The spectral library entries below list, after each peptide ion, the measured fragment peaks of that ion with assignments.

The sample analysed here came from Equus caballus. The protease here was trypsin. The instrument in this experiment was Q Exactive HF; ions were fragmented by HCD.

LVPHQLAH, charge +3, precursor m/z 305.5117
110.072/994 = Imm-H,112.088/36,120.082/48,129.102/108
155.094/53,156.077/1000 = y1,162.103/67,166.061/261
169.134/30 = internal-VP-28,175.119/193,185.165/766 = a2,189.114/28
197.130/44 = internal-VP,199.109/42,207.124/155 = internal-PH-28,209.104/45 = y2-18
213.160/82 = b2,214.159/29,222.657/63,224.140/28 = b4^2
224.638/39,227.115/254 = y2,235.119/603 = internal-PH,242.151/55 = internal-QL
249.099/55,266.125/168 = internal-HQ,267.154/33,267.487/44
272.173/31,276.111/27,285.644/88,287.179/47
295.177/35,301.446/44,303.161/691 = y5^2,308.152/68
313.188/78 = internal-QLA,340.198/123 = y3,342.691/45,343.181/57
344.173/31,351.691/385 = y6^2,361.198/103,363.178/138 = internal-PHQ
379.209/135 = internal-HQL,391.717/48,400.225/322,407.205/41
408.344/28,415.211/32,433.222/35,434.219/48
450.246/373 = y4-18,451.232/263 = y4-17,468.256/170 = y4,476.261/56 = internal-PHQL
478.245/40,547.301/73 = internal-PHQLA,556.323/36,587.304/29
605.316/199 = y5,643.343/37,685.363/38,702.379/35 = y6
Confidence in the match: firm, 99%

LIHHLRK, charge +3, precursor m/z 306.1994
100.169/35,110.072/881 = Imm-H,129.102/101 = y1-18,144.718/37
166.061/258,175.119/126,178.134/46,199.181/171 = a2
200.036/127,213.135/97,223.155/168,234.124/133
247.130/73 = internal-HH-28,249.010/126,251.150/499 = b4^2,253.166/43
258.098/90,268.671/45 = y4-17^2,275.125/116 = internal-HH,277.182/336 = y4^2
281.664/334,288.202/98,301.438/55,303.214/109 = y2
328.195/53,337.202/49 = y5-17^2,345.711/768 = y5^2,364.238/43 = b3
370.201/55,388.209/37 = internal-IHH,399.271/57 = y3-17,402.253/138 = y6^2
407.254/41 = internal-HLR,408.188/31,408.283/68,416.299/375 = y3
425.261/418,536.328/111 = y4-17,553.356/1000 = y4,562.319/94
690.412/65 = y5
Confidence in the match: firm, 99%